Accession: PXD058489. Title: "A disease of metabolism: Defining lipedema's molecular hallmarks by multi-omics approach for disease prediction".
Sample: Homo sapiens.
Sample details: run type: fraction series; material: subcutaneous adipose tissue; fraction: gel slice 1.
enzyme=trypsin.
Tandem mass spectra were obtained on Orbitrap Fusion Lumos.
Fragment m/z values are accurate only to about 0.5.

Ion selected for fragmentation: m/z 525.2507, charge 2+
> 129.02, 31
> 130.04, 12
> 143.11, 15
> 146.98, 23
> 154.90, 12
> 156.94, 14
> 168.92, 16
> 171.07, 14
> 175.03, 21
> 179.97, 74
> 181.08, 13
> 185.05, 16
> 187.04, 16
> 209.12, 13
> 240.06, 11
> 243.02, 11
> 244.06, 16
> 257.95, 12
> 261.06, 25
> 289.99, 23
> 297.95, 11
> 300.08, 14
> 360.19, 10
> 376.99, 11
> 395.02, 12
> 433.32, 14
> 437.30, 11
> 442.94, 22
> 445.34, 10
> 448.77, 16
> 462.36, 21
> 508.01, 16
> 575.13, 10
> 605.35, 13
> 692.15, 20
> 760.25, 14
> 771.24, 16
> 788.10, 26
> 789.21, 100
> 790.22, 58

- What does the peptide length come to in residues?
  The peptide has 9 residues.

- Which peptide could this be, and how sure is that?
  IM[+15.9949]PSSLDDR (prob. 99%)

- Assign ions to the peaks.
  y1 (175.03), y2 (289.99), y6 (692.15), y7 (789.21), b2 (261.06), b7 (760.25), y1-H2O (156.94), y7-H2O (771.24), b2-H2O (243.02), y7 isotope (790.22)